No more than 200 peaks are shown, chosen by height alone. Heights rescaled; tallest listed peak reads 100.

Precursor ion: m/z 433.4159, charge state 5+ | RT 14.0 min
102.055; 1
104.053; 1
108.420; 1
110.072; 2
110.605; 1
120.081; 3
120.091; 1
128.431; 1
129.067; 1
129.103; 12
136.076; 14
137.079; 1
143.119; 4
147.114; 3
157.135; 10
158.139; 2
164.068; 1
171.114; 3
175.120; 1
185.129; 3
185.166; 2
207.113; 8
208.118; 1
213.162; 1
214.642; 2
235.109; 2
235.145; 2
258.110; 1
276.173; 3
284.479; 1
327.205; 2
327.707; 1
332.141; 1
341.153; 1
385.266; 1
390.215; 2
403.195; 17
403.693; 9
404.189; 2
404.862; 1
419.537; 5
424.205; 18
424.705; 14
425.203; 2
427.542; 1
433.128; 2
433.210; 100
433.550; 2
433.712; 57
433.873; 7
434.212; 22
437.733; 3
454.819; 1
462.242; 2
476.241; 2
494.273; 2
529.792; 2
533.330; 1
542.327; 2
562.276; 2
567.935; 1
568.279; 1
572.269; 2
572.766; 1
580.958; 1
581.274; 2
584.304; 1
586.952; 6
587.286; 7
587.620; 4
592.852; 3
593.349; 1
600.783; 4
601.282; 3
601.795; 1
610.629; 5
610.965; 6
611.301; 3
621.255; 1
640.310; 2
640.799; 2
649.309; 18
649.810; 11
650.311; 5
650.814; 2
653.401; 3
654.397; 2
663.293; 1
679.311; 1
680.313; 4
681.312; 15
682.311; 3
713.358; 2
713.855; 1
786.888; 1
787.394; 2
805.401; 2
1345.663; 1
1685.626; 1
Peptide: AYVAGEFKPGGGSHSGRDWGK
Estimated probability: 0.99
Modifications: none; Formula: C96H139N29O29; Calculated mass: 2162.0293 Da; Backbone bonds with an ion: 12 of 20; From protein: Dissimilatory-type sulfite reductase subunit alpha (dsrA, A0A4P6I528); Location: 253-273
Peak annotations: 147.114 y1, 390.215 y3, 805.401 y7, 572.269 y11²⁺, 600.783 y12²⁺, 649.309 y13²⁺, 713.358 y14²⁺, 786.888 y15²⁺, 567.935 y16³⁺, 586.952 y17³⁺, 610.629 y18³⁺, 235.109 b2, 462.242 b5, 129.103 y1-H2O, 787.394 y7-H2O, 640.310 y13-H2O²⁺, 640.799 y13-NH3²⁺, 207.113 a2, 129.067 internal AG, 143.119 internal VA-CO, 171.114 internal VA, 258.110 internal AGE, 276.173 internal FK, 102.055 immonium E, 110.072 immonium H, 120.081 immonium F, 136.076 immonium Y, 137.079 immonium Y M+1, 208.118 a2 M+1, 572.766 y11²⁺ M+1, 587.286 y17³⁺ M+1, 587.620 y17³⁺ M+2, 601.282 y12²⁺ M+1, 610.965 y18³⁺ M+1, 611.301 y18³⁺ M+2, 649.810 y13²⁺ M+1, 650.311 y13²⁺ M+2, 650.814 y13²⁺ M+3, 713.855 y14²⁺ M+1

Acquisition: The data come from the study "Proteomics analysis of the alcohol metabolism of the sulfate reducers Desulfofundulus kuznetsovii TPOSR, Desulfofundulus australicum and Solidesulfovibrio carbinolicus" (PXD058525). Proteolysis was carried out with trypsin. The instrument in this experiment was Orbitrap Exploris 480; ions were fragmented by HCD.